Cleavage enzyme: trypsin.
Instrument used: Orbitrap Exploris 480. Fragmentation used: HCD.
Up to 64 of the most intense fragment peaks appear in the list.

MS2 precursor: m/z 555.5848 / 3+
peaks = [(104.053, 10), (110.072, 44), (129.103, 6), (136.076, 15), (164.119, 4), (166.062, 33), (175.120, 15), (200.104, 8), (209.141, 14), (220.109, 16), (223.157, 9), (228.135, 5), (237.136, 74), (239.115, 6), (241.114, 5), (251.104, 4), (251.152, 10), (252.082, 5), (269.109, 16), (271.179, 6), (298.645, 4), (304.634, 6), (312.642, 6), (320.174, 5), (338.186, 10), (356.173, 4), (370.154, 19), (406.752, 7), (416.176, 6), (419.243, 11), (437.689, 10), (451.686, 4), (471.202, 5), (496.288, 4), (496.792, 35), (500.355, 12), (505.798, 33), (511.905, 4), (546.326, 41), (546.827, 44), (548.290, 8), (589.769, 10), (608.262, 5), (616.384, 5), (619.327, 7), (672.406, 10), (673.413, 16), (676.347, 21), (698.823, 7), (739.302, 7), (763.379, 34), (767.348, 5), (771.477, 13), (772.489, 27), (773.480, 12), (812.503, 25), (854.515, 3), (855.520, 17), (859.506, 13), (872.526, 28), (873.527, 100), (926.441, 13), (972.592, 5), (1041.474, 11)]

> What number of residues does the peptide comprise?
Residues: 14.

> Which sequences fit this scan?
MHFAHDYSGAEIMR, 0.99

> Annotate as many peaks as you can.
104.053: M immonium, 110.072: H immonium, 136.076: Y immonium, 175.120: y1, 241.114: a2, 269.109: b2, 312.642: b5++, 356.173: int(HFA), 370.154: b6++, 416.176: b3, 419.243: y3, 451.686: b7++, 471.202: int(FAHD), 511.905: y13+++, 548.290: y4, 589.769: y10++, 619.327: y5, 676.347: y6, 698.823: y12++, 739.302: b6, 763.379: y7, 767.348: y13++, 926.441: y8, 1041.474: y9
Looks chimeric with: VHTVGDILVR [z=2] - 237.136: b2, 338.186: b3, 500.355: y4, 672.406: y6, 771.477: y7, 872.526: y8